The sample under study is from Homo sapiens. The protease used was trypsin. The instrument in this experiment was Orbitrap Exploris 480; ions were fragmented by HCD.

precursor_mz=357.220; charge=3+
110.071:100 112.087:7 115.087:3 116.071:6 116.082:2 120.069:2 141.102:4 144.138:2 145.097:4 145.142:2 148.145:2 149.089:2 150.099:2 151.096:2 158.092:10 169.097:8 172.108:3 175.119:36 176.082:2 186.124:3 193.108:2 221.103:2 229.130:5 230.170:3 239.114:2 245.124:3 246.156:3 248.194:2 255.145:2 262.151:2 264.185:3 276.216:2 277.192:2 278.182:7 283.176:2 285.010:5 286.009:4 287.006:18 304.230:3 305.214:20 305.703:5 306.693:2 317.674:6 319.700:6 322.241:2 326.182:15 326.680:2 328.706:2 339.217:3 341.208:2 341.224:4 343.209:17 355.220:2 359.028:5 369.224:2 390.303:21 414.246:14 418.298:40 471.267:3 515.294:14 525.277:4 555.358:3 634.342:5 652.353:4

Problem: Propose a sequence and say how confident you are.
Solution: (+304.21)-IHTAPAR
Certainty: 99%

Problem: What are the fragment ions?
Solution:
m/z 110.071: imm. H
m/z 112.087: imm. R-NH3
m/z 141.102: AP-CO internal
m/z 158.092: y1-NH3+
m/z 169.097: AP internal
m/z 172.108: y3++
m/z 175.119: y1+
m/z 221.103: HT-H2O internal
m/z 229.130: y2-NH3+
m/z 239.114: HT internal
m/z 246.156: y2+
m/z 278.182: b2++
m/z 305.214: tag ion
m/z 317.674: y6-H2O++
m/z 319.700: b3-H2O++
m/z 326.182: y3-NH3+
m/z 326.680: y6++
m/z 328.706: b3++
m/z 343.209: y3+
m/z 355.220: b4-H2O++
m/z 390.303: a1+
m/z 414.246: y4+
m/z 418.298: b1+
m/z 515.294: y5+
m/z 555.358: b2+
m/z 634.342: y6-H2O+
m/z 652.353: y6+

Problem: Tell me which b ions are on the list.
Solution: b1, b2 and b3.